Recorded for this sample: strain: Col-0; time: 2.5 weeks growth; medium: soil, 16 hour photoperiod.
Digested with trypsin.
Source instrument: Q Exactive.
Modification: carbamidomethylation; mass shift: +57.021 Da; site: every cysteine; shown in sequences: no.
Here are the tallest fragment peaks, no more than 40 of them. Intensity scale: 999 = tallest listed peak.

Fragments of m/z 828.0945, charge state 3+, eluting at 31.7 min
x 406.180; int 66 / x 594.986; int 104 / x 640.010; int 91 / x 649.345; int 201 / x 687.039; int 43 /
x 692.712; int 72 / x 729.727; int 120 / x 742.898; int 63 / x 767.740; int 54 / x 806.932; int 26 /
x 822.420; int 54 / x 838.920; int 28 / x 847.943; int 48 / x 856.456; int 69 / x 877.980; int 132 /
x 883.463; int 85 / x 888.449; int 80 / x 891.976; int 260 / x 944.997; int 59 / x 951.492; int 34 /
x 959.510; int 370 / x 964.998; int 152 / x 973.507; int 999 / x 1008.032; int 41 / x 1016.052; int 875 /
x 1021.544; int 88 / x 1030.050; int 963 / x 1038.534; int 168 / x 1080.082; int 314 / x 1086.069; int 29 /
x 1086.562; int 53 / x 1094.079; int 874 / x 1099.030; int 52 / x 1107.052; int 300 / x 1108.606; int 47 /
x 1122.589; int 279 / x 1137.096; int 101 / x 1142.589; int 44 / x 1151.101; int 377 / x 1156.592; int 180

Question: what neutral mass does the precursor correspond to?
Neutral mass: 2481.262 Da; formula: (m/z − 1.00728) × 3.

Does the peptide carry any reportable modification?
No, there is none to report.

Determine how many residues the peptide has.
It contains 21 residues.

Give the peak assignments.
y18²⁺ (1107.05); y19²⁺ (1156.59); b12²⁺ (742.90); b14²⁺ (856.46); b15²⁺ (891.98); b16²⁺ (973.51); b17²⁺ (1030.05); b18²⁺ (1094.08); b19²⁺ (1122.59); b20²⁺ (1151.10); b14-NH3²⁺ (847.94); b15-NH3²⁺ (883.46); b16-NH3²⁺ (965.00); b17-NH3²⁺ (1021.54); b20-NH3²⁺ (1142.59); parent-NH3³⁺ (822.42)

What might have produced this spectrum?
AVVHEHREELQRLNAYIQGGY - confident

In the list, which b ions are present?
b12, b14, b15, b16, b17, b18, b19 and b20.

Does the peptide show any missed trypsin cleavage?
2, namely after R7 and R12.